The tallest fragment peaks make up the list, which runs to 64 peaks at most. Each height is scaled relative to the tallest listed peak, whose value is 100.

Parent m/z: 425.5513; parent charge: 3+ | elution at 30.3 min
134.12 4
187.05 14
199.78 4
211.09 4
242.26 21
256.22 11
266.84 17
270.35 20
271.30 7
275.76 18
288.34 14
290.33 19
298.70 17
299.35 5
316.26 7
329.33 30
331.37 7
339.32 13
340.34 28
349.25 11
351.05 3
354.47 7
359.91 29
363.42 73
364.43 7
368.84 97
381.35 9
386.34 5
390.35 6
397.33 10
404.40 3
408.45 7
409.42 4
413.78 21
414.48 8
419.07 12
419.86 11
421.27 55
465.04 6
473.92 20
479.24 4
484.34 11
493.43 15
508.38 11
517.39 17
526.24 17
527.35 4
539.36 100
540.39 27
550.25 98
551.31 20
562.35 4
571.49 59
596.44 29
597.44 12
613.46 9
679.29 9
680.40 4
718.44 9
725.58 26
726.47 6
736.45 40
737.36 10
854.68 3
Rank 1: KLSPLGEEMRD [near certain]
PTMs: none; Molecular formula: C53H91N15O19S; Intensity explained: 75%; Bond coverage: 8 of 10; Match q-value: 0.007; Protein: Apolipoprotein A-I (APOA1, P02647); Position in protein: 164-174; Protein's organism: Homo sapiens; Measured neutral mass: 1273.632 Da
Peak labels:
134.12 y_1
242.26 b_2
270.35 b_5^2
275.76 y_4^2
290.33 y_2
298.70 b_6^2
329.33 b_3
340.34 y_5^2
354.47 b_7-H2O^2
363.42 b_7^2
368.84 y_6^2
408.45 b_4-H2O
421.27 y_3
473.92 y_8^2
484.34 b_9-H2O^2
493.43 b_9^2
517.39 y_9^2
539.36 b_5
540.39 b_5 13C
550.25 y_4
551.31 y_4 13C
571.49 b_10^2
596.44 b_6
597.44 b_6 13C
679.29 y_5
680.40 y_5 13C
725.58 b_7
726.47 b_7 13C
736.45 y_6
737.36 y_6 13C
854.68 b_8

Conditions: The sample originates from Homo sapiens. The protease here was Glu-C. The instrument was Orbitrap Fusion Lumos, and the fragmentation method was CID. The fragment scans are low resolution (about ±0.5 m/z).